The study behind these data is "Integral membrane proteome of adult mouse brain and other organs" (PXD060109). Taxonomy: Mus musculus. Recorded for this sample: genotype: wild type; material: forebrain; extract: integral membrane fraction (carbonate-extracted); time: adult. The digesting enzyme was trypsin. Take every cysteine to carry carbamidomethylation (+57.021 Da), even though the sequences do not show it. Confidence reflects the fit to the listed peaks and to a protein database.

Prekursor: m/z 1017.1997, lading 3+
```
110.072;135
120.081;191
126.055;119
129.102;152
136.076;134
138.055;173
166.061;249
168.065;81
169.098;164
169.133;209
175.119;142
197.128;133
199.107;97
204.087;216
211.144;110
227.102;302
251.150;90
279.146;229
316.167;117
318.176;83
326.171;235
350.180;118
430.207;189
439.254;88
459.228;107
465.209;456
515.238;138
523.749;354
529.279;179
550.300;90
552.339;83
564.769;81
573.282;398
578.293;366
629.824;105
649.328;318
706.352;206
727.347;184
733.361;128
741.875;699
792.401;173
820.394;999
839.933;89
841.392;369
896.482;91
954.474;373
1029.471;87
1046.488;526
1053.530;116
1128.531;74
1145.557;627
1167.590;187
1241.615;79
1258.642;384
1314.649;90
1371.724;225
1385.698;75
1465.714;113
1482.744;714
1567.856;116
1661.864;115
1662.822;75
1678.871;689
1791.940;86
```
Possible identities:
* (+27.99)-HIADLAGNPEVILPVPAFNVINGGSHAGNK (80%)
Observed mass: 3048.577 Da
Ions assigned:
```
110.072;135 imm H
120.081;191 imm F
126.055;119 unknown
129.102;152 y1-18
136.076;134 unknown
138.055;173 unknown
166.061;249 b1
168.065;81 unknown
169.098;164 PA internal
169.133;209 PV-28 internal
175.119;142 unknown
197.128;133 PV internal
199.107;97 PE-28 internal
204.087;216 unknown
211.144;110 LP internal
227.102;302 PE internal
251.150;90 a2
279.146;229 b2
316.167;117 b6-18^2
318.176;83 y3
326.171;235 PEV internal
350.180;118 b3
430.207;189 PAFN internal
439.254;88 PEVI internal
459.228;107 b9^2
465.209;456 b4
515.238;138 b10-17^2
523.749;354 b10^2
529.279;179 PAFNV internal
550.300;90 a5
552.339;83 PEVIL internal
564.769;81 b11-17^2
573.282;398 b11^2
578.293;366 b5
629.824;105 b12^2
649.328;318 b6
706.352;206 b7
727.347;184 y8
733.361;128 y15-17^2
741.875;699 y15^2
792.401;173 a8
820.394;999 b8
839.933;89 y17^2
841.392;369 y9
896.482;91 y18^2
954.474;373 y10
1029.471;87 b10-17
1046.488;526 b10
1053.530;116 unknown
1128.531;74 b11-17
1145.557;627 b11
1167.590;187 y12
1241.615;79 b12-17
1258.642;384 b12
1314.649;90 y13
1371.724;225 b13
1385.698;75 y14
1465.714;113 y15-17
1482.744;714 y15
1567.856;116 b15
1661.864;115 unknown
1662.822;75 unknown
1678.871;689 y17
1791.940;86 y18
```